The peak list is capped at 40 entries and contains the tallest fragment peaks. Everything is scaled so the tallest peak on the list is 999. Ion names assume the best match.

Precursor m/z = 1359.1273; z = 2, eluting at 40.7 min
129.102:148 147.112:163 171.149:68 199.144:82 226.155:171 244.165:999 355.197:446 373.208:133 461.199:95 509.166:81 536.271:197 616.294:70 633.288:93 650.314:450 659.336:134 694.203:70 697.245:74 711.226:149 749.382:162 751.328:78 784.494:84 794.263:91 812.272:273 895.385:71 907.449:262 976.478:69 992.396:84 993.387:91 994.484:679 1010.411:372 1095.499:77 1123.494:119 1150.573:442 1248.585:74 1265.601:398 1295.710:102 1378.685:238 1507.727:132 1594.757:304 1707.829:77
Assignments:
147.112	y1
244.165	y2
373.208	y3
536.271	y4
650.314	y5
749.382	y6
907.449	y8
994.484	y9
1150.573	y11
1265.601	y12
1378.685	y13
1507.727	y14
1594.757	y15
1707.829	y16
199.144	b2
616.294	b6
895.385	b8
1010.411	b9
1123.494	b10
129.102	y1-H2O
226.155	y2-H2O
355.197	y3-H2O
633.288	y5-NH3
976.478	y9-H2O
1248.585	y12-NH3
992.396	b9-H2O
993.387	b9-NH3
171.149	a2
1095.499	a10
509.166	int(DNC[Trioxidation]K)
Matches:
1) VVTSDNC[Trioxidation]KDLSEIDGVSGTVNYEPK (85%)
PTMs: trioxidation on C7
Chemical formula: C112H181N29O47S
Theoretical neutral mass: 2716.2385 Da
Explained intensity: 85%
Backbone bonds with an ion: 17 of 24
Neutral mass: 2716.240 Da

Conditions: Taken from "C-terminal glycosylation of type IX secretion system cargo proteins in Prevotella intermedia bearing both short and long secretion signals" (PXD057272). The specimen is from Prevotella intermedia ATCC 25611 = DSM 20706. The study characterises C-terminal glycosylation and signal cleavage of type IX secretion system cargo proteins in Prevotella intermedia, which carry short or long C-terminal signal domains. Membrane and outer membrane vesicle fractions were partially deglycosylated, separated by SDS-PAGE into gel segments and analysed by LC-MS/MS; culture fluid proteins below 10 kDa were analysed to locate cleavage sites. Sample conditions: strain: ATCC 25611; medium: brain-heart infusion and tryptic soy broth with hemin, vitamin K and cysteine; time: 24 h growth. The protease used was trypsin. Source instrument: Orbitrap Fusion Lumos.